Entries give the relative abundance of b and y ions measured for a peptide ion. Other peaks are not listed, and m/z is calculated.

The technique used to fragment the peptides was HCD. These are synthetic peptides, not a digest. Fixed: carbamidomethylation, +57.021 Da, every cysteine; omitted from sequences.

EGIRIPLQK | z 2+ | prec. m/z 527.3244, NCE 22
147.1128: 0.52 y1; 275.1714: 0.22 y2; 300.1554: 0.14 b3; 333.7003: 0.05 b6^2+; 388.2554: 0.02 y3
390.2423: 0.05 b7^2+; 434.2924: 0.03 y7^2+; 454.2716: 0.33 b8^2+; 456.2565: 0.10 b4; 462.8031: 1.00 y8^2+
485.3082: 0.24 y4; 569.3406: 0.26 b5; 598.3923: 0.09 y5; 779.4774: 0.47 b7; 907.5359: 0.63 b8

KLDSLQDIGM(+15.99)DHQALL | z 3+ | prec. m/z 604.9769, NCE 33
132.1019: 1.00 y1; 242.1863: 0.11 b2; 245.1860: 0.18 y2; 279.1683: 0.01 b5^2+; 343.1976: 0.06 b6^2+
357.2133: 0.16 b3; 400.7111: 0.06 b7^2+; 444.2453: 0.10 b4; 557.3293: 0.31 b5; 581.3406: 0.04 y5
696.3675: 0.02 y6; 749.3538: 0.64 b13^2+; 784.8723: 0.74 b14^2+; 800.4149: 0.67 b7; 841.4143: 0.10 b15^2+
843.4029: 0.02 y7; 900.4244: 0.17 y8; 913.4989: 0.09 b8; 1128.5354: 0.02 y10; 1232.5828: 0.02 b11

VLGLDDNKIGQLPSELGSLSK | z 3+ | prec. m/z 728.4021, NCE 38
147.1128: 0.38 y1; 213.1598: 0.56 b2; 234.1448: 0.32 y2; 270.1812: 0.39 b3; 347.2289: 0.08 y3
434.2609: 0.15 y4; 459.2505: 0.17 y9^2+; 491.2824: 0.36 y5; 604.3665: 0.31 y6; 727.3621: 0.05 b7
728.9221: 0.07 y14^2+; 733.4091: 0.09 y7; 820.4411: 0.22 y8; 843.4570: 0.06 y16^2+; 917.4938: 1.00 y9
1030.5779: 0.14 y10; 1042.5653: 0.12 y20^2+; 1215.6580: 0.30 y12; 1328.7421: 0.11 y13

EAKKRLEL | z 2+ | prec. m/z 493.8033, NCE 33
132.1019: 0.20 y1; 201.0870: 0.05 b2; 261.1445: 0.04 y2; 329.1819: 0.02 b3; 329.7159: 0.01 y5^2+
363.7347: 0.10 b6^2+; 374.2286: 0.01 y3; 393.7634: 0.35 y6^2+; 428.2560: 1.00 b7^2+; 429.2820: 0.46 y7^2+
530.3297: 0.30 y4; 613.3780: 0.03 b5; 658.4246: 0.70 y5; 786.5196: 0.31 y6; 855.5047: 0.07 b7
857.5567: 0.03 y7